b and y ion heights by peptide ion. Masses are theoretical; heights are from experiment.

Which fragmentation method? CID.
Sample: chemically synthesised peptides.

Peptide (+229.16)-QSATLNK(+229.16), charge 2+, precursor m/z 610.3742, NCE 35
(352.73 | 20) [y4++]
(358.23 | 500) [b1]
(376.28 | 539) [y1]
(388.25 | 40) [y5++]
(431.76 | 50) [y6++]
(445.26 | 350) [b2]
(490.32 | 410) [y2]
(516.30 | 300) [b3]
(603.40 | 260) [y3]
(617.35 | 190) [b4]
(704.45 | 420) [y4]
(730.43 | 270) [b5]
(775.49 | 360) [y5]
(844.47 | 330) [b6]
(862.52 | 999) [y6]

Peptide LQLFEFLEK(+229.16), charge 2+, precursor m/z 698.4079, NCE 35
(242.15 | 210) [b2]
(355.23 | 170) [b3]
(376.28 | 609) [y1]
(447.76 | 20) [y5++]
(502.30 | 110) [b4]
(505.32 | 999) [y2]
(521.29 | 20) [y6++]
(577.84 | 90) [y7++]
(618.40 | 689) [y3]
(631.34 | 220) [b5]
(641.87 | 60) [y8++]
(765.47 | 739) [y4]
(778.41 | 250) [b6]
(891.50 | 320) [b7]
(894.51 | 559) [y5]
(1020.54 | 270) [b8]
(1041.58 | 450) [y6]
(1154.67 | 370) [y7]

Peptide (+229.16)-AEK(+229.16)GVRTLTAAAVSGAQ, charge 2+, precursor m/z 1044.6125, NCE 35
(362.17 | 10) [y4]
(430.25 | 30) [b2]
(461.24 | 20) [y5]
(657.42 | 30) [b8++]
(674.35 | 10) [y8]
(707.94 | 80) [b9++]
(743.46 | 140) [b10++]
(778.98 | 360) [b11++]
(787.51 | 50) [b3]
(814.50 | 809) [b12++]
(829.99 | 120) [y15++]
(844.53 | 20) [b4]
(864.03 | 440) [b13++]
(888.48 | 10) [y10]
(894.51 | 60) [y16++]
(907.55 | 370) [b14++]
(936.06 | 519) [b15++]
(943.60 | 50) [b5]
(971.58 | 999) [b16++]
(1099.70 | 30) [b6]
(1145.63 | 50) [y12]
(1200.75 | 10) [b7]
(1244.70 | 20) [y13]
(1301.72 | 70) [y14]
(1313.83 | 50) [b8]
(1414.88 | 30) [b9]
(1485.92 | 30) [b10]
(1556.95 | 50) [b11]
(1627.99 | 50) [b12]
(1658.98 | 30) [y15]
(1727.06 | 50) [b13]
(1788.02 | 20) [y16]
(1942.15 | 10) [b16]

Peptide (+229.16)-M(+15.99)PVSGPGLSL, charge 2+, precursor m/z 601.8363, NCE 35
(219.13 | 135) [y2]
(377.21 | 216) [b1]
(486.29 | 216) [y5]
(543.31 | 243) [y6]
(573.33 | 999) [b3]
(630.35 | 486) [y7]
(660.36 | 297) [b4]
(717.38 | 189) [b5]
(826.47 | 162) [y9]
(871.45 | 270) [b7]
(984.54 | 378) [b8]

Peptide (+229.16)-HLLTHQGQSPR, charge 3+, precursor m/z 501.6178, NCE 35
(175.12 | 31) [y1]
(272.17 | 94) [y2]
(297.20 | 31) [b3++]
(336.67 | 31) [y6++]
(347.73 | 62) [b4++]
(359.20 | 62) [y3]
(367.23 | 125) [b1]
(405.20 | 312) [y7++]
(416.26 | 281) [b5++]
(455.73 | 312) [y8++]
(480.31 | 999) [b2]
(487.26 | 219) [y4]
(508.80 | 62) [b7++]
(544.28 | 718) [y5]
(568.81 | 31) [y10++]
(572.82 | 156) [b8++]
(593.40 | 343) [b3]
(616.34 | 62) [b9++]
(664.87 | 62) [b10++]
(672.34 | 656) [y6]
(694.44 | 312) [b4]
(809.40 | 94) [y7]
(831.50 | 125) [b5]
(910.45 | 31) [y8]

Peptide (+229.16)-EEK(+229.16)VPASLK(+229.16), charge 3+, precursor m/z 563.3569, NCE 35
(188.64 | 10) [y1++]
(288.70 | 50) [y3++]
(359.21 | 90) [b1]
(372.74 | 30) [y5++]
(376.28 | 200) [y1]
(422.28 | 60) [y6++]
(423.26 | 639) [b3++]
(472.79 | 899) [b4++]
(488.26 | 140) [b2]
(489.36 | 130) [y2]
(521.32 | 100) [b5++]
(556.84 | 120) [b6++]
(576.39 | 220) [y3]
(600.91 | 310) [y7++]
(647.43 | 110) [y4]
(656.90 | 120) [b8++]
(665.43 | 140) [y8++]
(744.48 | 999) [y5]
(843.55 | 50) [y6]
(845.51 | 50) [b3]
(944.58 | 90) [b4]
(1112.67 | 10) [b6]